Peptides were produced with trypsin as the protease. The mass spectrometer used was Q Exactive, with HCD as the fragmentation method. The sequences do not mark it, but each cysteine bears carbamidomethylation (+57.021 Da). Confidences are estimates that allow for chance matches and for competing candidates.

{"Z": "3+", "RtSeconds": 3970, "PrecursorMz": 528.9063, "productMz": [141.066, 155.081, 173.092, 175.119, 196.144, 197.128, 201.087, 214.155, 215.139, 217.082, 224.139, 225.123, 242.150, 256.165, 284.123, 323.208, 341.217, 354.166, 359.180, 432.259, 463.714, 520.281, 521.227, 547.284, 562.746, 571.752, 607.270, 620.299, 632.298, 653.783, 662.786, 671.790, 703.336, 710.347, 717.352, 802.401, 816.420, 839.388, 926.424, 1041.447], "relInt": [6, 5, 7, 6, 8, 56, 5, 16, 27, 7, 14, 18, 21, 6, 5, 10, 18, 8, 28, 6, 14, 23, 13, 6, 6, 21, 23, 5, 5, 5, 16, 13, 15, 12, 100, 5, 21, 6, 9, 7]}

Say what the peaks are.
432.259 [y3], 547.284 [y4], 710.347 [y5], 839.388 [y6], 926.424 [y7], 463.714 [y7 2+], 1041.447 [y8], 521.227 [y8 2+], 571.752 [y9 2+], 607.270 [y10 2+], 671.790 [y11 2+], 562.746 [y9-H2O 2+], 662.786 [y11-H2O 2+], 225.123 [b2-H2O], 354.166 [b3-H2O], 215.139 [a2]

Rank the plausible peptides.
1) ELEATDSEYDREK: 99%